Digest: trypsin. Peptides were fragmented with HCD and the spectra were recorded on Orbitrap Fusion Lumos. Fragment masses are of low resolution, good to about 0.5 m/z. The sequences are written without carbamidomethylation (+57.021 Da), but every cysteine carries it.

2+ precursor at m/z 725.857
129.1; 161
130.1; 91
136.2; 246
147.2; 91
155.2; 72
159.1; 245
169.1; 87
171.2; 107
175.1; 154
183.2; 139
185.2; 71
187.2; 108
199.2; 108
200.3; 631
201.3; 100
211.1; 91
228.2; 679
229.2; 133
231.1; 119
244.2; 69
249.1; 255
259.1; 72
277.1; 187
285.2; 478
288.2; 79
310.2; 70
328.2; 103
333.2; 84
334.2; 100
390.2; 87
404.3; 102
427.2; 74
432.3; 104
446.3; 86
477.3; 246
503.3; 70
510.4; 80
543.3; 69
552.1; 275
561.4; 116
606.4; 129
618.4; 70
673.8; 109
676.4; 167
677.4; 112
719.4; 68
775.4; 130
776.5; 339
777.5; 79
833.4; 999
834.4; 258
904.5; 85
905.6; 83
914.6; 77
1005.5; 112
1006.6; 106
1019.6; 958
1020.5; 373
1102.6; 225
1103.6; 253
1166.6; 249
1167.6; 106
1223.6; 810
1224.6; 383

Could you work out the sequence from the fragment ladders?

From precursor m/z 725.857 and charge 2+, the neutral mass comes to 1449.699 Da.

Series: y; read from: C-terminus; start: water plus a proton (19.018):
y1 175.1: +156.1 = R
y3 390.2: +215.1 = a mass that would fit K/Q + S, or N + T
y4 477.3: +87.1 = S
y5 606.4: +129.1 = E
y6 719.4: +113.0 = L/I
y7 776.5: +57.1 = G
y8 833.4: +56.9 = G
y9 1019.6: +186.2 = W
y10 1166.6: +147.0 = F
y11 1223.6: +57.0 = G
From the final y ion to the full peptide (MH+): 227.1 = a mass that would fit A + R, or K/Q + V, or L/I + N

b ladder, starting at 1.007 for a proton, read from the N-terminus:
b2 228.2: +227.2 = a mass that would fit A + R, or K/Q + V, or L/I + N
b3 285.2: +57.0 = G
b4 432.3: +147.1 = F
b5 618.4: +186.1 = W

These singly charged ions give only part of the sequence: [gap 227.2]GFWGGLES[gap 215.1]R. Leu and Ile weigh the same, so both are written L.

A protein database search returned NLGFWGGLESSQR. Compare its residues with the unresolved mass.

- NL: calculated 227.127, observed 227.2
- SQ: calculated 215.091, observed 215.1
Its calculated mass is 1449.700 Da, and the precursor gives 1449.699.

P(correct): 99%
Explained peaks: [(159.1, "Imm-W"), (175.1, "y1"), (200.3, "a2"), (211.1, "b2-NH3"), (228.2, "b2"), (285.2, "b3"), (390.2, "y3"), (404.3, "a4"), (432.3, "b4"), (477.3, "y4"), (510.4, "y9^2"), (606.4, "y5"), (618.4, "b5"), (719.4, "y6"), (776.5, "y7"), (777.5, "y7 13C"), (833.4, "y8"), (834.4, "y8 13C"), (1019.6, "y9"), (1020.5, "y9 13C"), (1166.6, "y10"), (1167.6, "y10 13C"), (1223.6, "y11"), (1224.6, "y11 13C")]